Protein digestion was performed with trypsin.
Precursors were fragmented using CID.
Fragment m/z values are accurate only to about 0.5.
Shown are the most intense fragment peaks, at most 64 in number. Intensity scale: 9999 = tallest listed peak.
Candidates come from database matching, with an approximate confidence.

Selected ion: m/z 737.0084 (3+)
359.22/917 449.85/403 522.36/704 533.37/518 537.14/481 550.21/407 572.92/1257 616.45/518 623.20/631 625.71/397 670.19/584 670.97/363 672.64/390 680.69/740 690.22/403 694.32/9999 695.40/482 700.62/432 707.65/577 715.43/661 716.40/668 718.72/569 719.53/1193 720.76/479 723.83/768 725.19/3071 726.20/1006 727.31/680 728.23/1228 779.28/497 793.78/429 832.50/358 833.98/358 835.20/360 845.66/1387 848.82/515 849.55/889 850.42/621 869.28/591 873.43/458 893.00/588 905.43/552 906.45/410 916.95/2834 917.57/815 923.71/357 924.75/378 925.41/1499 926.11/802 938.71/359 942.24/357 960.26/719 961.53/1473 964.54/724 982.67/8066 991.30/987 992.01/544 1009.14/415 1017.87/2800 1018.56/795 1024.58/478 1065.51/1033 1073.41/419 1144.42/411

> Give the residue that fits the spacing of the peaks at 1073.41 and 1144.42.
Peak-to-peak difference 71.01; matches alanine (A), residue mass 71.04.

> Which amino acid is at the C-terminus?
Arginine (R).

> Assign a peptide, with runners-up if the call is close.
NLMSDEAAQLATDDPDYAIR [very high]

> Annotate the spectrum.
- y(3) or b(3), 359.22
- y(4), 522.36
- b(11)^2, 572.92
- b(6), 690.22
- y(13)^2, 725.19
- y(7), 849.55
- y(7)+i, 850.42
- b(17)-18^2 or y(17)-18^2, 916.95
- y(17)^2 or b(17)^2, 926.11
- b(18)^2, 961.53
- y(8), 964.54
- y(18)-18^2, 982.67
- y(18)^2, 991.30
- b(19)^2, 1017.87
- y(9), 1065.51
- b(10), 1073.41
- b(11), 1144.42

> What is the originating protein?
Catalase (CGI_10003355, K1PNZ5), residues 241 to 260 (other genes whose proteins hold it: 5).

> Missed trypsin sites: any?
No missed cleavages.

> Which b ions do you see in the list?
b6, b10, b11, b18 and b19.